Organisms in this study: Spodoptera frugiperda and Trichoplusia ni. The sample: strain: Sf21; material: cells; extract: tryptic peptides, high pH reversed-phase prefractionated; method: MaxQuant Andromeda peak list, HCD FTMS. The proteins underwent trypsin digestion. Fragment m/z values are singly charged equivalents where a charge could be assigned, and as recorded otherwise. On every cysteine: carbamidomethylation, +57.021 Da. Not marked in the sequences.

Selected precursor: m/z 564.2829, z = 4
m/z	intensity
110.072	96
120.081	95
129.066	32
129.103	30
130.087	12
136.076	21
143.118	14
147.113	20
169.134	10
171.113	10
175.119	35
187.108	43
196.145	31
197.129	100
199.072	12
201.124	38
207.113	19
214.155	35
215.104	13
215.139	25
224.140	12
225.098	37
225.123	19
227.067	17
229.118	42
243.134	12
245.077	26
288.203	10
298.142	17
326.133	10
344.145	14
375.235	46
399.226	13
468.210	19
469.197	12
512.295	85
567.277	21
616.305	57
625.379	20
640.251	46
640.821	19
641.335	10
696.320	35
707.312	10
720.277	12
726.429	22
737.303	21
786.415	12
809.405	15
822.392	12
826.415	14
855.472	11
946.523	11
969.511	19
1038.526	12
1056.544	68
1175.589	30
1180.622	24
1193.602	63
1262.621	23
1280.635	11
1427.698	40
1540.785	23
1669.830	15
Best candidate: QIEDVELFSHSNETLHSLR
Conf.: confident, 99%
Not ruled out: -
Modifications: none
Chemical formula: C97H152N28O34
Theoretical neutral mass: 2253.1026 Da
Explained intensity: 74%
Precursor neutral mass: 2253.102 Da
Residues whose order the peaks leave open: Q1-V5
Interpreted peaks: 175.12 -> y1, 288.20 -> y2, 375.24 -> y3, 512.30 -> y4, 625.38 -> y5, 726.43 -> y6, 855.47 -> y7, 969.51 -> y8, 1056.54 -> y9, 1193.60 -> y10, 1280.64 -> y11, 640.82 -> y11²⁺, 1427.70 -> y12, 1540.79 -> y13, 1669.83 -> y14, 1038.53 -> y9-H2O, 1175.59 -> y10-H2O, 1262.62 -> y11-H2O, 826.42 -> y14-H2O²⁺, 224.14 -> b2-H2O, 225.12 -> b2-NH3, 468.21 -> b4-H2O, 469.20 -> b4-NH3, 567.28 -> b5-H2O, 696.32 -> b6-H2O, 809.41 -> b7-H2O, 214.16 -> a2, 187.11 -> int. DV-CO, 197.13 -> int. TL-H2O, 201.12 -> int. SL, 215.10 -> int. DV, 215.14 -> int. TL, 225.10 -> int. SH, 227.07 -> int. ED-H2O, 229.12 -> int. VE, 243.13 -> int. IE, 245.08 -> int. ED, 326.13 -> int. EDV-H2O, 344.15 -> int. EDV, 110.07 -> imm(H), 120.08 -> imm(F)